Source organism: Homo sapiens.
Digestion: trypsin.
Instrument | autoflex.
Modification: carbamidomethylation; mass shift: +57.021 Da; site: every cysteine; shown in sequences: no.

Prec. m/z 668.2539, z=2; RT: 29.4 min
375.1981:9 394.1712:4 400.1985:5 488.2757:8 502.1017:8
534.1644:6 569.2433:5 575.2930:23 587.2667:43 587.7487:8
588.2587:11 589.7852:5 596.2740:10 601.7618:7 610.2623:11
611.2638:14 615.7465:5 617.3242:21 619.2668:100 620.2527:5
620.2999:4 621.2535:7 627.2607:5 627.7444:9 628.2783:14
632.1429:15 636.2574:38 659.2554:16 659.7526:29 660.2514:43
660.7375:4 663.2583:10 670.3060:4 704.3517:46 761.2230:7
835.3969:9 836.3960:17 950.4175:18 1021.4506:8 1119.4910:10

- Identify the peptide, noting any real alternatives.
    M[+15.9949]S[+79.9663]ADMSEIEAR (very high)

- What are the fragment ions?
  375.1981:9 [y3] 394.1712:4 [?] 400.1985:5 [?] 488.2757:8 [y4] 502.1017:8 [?]
534.1644:6 [b5-H3PO4] 569.2433:5 [?] 575.2930:23 [?] 587.2667:43 [?] 587.7487:8 [?]
588.2587:11 [?] 589.7852:5 [?] 596.2740:10 [?] 601.7618:7 [?] 610.2623:11 [?]
611.2638:14 [?] 615.7465:5 [?] 617.3242:21 [y5] 619.2668:100 [parent-H3PO4(2+)] 620.2527:5 [?]
620.2999:4 [?] 621.2535:7 [?] 627.2607:5 [?] 627.7444:9 [?] 628.2783:14 [?]
632.1429:15 [b5] 636.2574:38 [?] 659.2554:16 [parent-H2O(2+)] 659.7526:29 [?] 660.2514:43 [?]
660.7375:4 [?] 663.2583:10 [?] 670.3060:4 [?] 704.3517:46 [y6] 761.2230:7 [?]
835.3969:9 [y7] 836.3960:17 [?] 950.4175:18 [y8] 1021.4506:8 [y9] 1119.4910:10 [?]